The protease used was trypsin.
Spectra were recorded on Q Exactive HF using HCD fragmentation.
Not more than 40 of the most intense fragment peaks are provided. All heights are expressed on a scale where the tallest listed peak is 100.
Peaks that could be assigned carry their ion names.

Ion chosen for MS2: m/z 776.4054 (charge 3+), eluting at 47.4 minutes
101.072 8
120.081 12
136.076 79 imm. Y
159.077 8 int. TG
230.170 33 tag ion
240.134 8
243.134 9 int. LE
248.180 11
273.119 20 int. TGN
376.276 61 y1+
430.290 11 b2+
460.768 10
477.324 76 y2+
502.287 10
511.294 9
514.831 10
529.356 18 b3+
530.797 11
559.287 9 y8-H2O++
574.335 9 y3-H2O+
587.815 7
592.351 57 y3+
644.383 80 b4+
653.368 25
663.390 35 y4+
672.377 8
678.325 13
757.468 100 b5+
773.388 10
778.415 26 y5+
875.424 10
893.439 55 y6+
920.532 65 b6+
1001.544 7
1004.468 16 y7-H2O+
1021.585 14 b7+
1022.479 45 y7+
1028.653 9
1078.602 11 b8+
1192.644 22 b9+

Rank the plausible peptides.
[+229.1629]-SIVDLYTGNLEDDADTK[+229.1629]
Reliability: 99%

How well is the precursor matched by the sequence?
The calculated value is m/z 776.4055, and the resulting error is -0.1 ppm.

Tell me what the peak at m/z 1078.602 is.
The peak at m/z 1078.602 is b8+: the first 8 residues (SIVDLYTG), charge 1+.

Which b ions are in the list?
b2, b3, b4, b5, b6, b7, b8 and b9.

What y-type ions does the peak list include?
y1, y2, y3, y4, y5, y6 and y7.